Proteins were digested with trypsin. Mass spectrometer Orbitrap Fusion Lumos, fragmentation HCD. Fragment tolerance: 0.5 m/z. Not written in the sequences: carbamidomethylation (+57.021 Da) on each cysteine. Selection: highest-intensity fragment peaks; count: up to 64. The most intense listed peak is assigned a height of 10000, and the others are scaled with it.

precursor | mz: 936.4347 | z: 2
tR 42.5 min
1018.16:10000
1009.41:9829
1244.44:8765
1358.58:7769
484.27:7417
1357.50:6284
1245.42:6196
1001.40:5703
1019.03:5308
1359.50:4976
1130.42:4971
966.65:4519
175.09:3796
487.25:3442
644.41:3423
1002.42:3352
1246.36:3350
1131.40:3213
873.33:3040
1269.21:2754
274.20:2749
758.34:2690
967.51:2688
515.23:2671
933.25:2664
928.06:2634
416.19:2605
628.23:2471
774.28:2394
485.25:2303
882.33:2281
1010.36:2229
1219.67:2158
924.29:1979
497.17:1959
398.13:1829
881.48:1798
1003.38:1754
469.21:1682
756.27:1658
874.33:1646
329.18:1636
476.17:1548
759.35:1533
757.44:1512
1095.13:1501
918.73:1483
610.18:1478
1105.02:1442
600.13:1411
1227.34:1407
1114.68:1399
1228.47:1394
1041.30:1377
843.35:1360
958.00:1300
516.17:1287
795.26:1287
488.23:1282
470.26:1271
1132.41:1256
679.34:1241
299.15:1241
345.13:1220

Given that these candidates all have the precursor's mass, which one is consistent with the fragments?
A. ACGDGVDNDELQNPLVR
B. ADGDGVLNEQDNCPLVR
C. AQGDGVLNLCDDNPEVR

Which one? B, ADGDGVLNEQDNCPLVR.

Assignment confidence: 99%
Labelled peaks: 175.09 is y1, 274.20 is y2, 484.27 is y4, 644.41 is y5, 758.34 is y6, 873.33 is y7, 1001.40 is y8, 1130.42 is y9, 1244.44 is y10, 1357.50 is y11, 679.34 is y11^2+, 416.19 is b5, 515.23 is b6, 628.23 is b7, 398.13 is b5-H2O, 497.17 is b6-H2O, 610.18 is b7-H2O, 487.25 is a6, 600.13 is a7, 843.35 is y15^2+ or a9, 485.25 is y4 13C, 759.35 is y6 13C, 874.33 is y7 13C, 1002.42 is y8 13C, 1131.40 is y9 13C, 1245.42 is y10 13C